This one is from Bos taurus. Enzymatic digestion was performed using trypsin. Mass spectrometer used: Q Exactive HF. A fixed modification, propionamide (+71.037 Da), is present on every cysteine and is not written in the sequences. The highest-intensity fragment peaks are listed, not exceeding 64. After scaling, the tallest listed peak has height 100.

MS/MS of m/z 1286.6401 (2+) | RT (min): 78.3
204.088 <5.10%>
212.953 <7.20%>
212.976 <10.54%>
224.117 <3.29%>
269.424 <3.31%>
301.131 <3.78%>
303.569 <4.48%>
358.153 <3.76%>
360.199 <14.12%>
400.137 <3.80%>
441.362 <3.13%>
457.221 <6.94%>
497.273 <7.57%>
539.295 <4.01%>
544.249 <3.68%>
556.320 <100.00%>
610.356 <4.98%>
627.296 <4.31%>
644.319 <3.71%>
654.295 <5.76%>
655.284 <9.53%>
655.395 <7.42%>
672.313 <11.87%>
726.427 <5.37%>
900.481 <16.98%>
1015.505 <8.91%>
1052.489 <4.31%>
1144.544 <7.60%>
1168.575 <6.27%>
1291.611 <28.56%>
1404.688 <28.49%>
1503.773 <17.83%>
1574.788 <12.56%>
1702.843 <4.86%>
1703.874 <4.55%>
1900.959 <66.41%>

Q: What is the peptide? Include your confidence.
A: VGWNSQPTQAVIFEDCAVPVANR (confidence 99%)

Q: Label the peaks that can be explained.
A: 301.131: internal WN, 358.153: internal GWN, 360.199: y3, 457.221: b4, 497.273: internal PTQAV, 539.295: y5-NH3, 544.249: b5, 556.320: y5, 610.356: internal PTQAVI, 644.319: a6, 654.295: b6-H2O, 655.284: b6-NH3, 655.395: y6, 672.313: b6, 726.427: y7, 900.481: y8, 1015.505: y9, 1052.489: b10-NH3, 1144.544: y10, 1168.575: b11, 1291.611: y11, 1404.688: y12, 1503.773: y13, 1574.788: y14, 1702.843: y15, 1900.959: y17

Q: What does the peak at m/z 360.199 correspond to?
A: m/z 360.199 is assigned as y3, that is, the last 3 residues (ANR), charge 1+.

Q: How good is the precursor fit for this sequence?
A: Computed m/z 1286.6343, giving +4.5 ppm error.